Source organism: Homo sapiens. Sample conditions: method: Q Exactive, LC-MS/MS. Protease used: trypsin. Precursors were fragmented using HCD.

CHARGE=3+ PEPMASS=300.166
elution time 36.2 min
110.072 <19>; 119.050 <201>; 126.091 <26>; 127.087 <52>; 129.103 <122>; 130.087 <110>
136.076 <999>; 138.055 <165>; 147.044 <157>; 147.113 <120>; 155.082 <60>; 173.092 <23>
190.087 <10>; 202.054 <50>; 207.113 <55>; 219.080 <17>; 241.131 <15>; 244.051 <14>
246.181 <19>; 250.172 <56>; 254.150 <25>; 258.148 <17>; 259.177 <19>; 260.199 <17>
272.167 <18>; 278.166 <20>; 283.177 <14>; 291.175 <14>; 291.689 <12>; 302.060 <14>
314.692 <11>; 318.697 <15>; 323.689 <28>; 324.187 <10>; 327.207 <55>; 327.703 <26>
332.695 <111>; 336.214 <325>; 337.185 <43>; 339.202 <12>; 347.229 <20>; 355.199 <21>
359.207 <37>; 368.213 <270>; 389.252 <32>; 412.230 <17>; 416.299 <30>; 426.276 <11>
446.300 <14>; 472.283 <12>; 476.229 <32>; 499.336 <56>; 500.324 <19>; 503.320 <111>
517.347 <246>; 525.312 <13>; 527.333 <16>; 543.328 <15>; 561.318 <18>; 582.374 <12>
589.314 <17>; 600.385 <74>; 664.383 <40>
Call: YAM[Oxidation]TRIK (99%)
Mods: oxidation on M3
Formula: C39H67N11O11S
Monoisotopic mass: 897.4742 Da
Share of listed intensity explained: 66%
Backbone bonds with an ion: 6 of 6
Protein: Fumarate hydratase, mitochondrial (FH, P07954)
Protein positions: 257-263
Residues whose order the peaks leave open: none
Annotated peaks: 129.103 y1-18, 130.087 y1-17, 136.076 Y immonium, 147.113 y1, 207.113 a2, 219.080 internal AM[Oxidation], 250.172 y4-18^2, 259.177 y4^2, 260.199 y2, 323.689 y5-18^2, 332.695 y5^2, 336.214 y6-64^2, 359.207 y6-18^2, 368.213 y6^2, 416.299 y3, 476.229 internal AM[Oxidation]TR, 499.336 y4-18, 500.324 y4-17, 517.347 y4, 600.385 y5-64, 664.383 y5